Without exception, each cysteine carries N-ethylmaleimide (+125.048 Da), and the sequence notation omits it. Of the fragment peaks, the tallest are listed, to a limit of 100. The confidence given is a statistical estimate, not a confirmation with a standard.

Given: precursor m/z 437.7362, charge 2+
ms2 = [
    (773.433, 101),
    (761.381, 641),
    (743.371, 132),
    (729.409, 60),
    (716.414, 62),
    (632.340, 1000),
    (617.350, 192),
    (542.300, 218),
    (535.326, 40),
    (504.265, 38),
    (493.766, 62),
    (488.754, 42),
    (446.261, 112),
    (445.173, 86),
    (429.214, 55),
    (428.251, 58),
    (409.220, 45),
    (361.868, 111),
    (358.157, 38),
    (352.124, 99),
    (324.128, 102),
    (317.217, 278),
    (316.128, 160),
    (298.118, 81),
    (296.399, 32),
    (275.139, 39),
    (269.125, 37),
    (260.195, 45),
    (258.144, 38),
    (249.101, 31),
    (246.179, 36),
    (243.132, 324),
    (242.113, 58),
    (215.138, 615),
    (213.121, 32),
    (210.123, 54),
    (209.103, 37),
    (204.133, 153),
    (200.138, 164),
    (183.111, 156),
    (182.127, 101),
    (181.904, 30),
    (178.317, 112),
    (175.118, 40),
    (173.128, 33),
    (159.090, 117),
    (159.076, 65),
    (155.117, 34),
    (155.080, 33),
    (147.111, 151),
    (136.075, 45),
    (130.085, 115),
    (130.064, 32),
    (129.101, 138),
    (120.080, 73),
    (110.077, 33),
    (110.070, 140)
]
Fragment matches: 129.101 y1-H2O, 130.085 y1-NH3, 147.111 y1, 159.090 Imm-W, 204.133 y2, 215.138 a2, 243.132 b2, 298.118 EW-H2O internal, 316.128 EW internal, 317.217 y3, 428.251 y4-H2O, 429.214 b3, 445.173 EWE internal, 446.261 y4, 632.340 y5, 743.371 y6-H2O, 761.381 y6
Interpretation: IEWELGK
How sure: 99%
Molecular formula: C41H63N9O12
Monoisotopic mass: 873.4596 Da
Intensity explained: 61%
Cleavages seen: 6 of 6
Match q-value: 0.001
Neutral mass: 873.458 Da
Residues the ladder does not order: none

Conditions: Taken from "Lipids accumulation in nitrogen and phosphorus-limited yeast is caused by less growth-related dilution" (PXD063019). Species listed for the study: Yarrowia lipolytica and Rhodotorula toruloides. Sample details: strain: IFO0880; material: cells; method: label-free data-dependent acquisition, Orbitrap Fusion Lumos. The peptides result from digestion with trypsin. For these spectra the fragmentation method was HCD.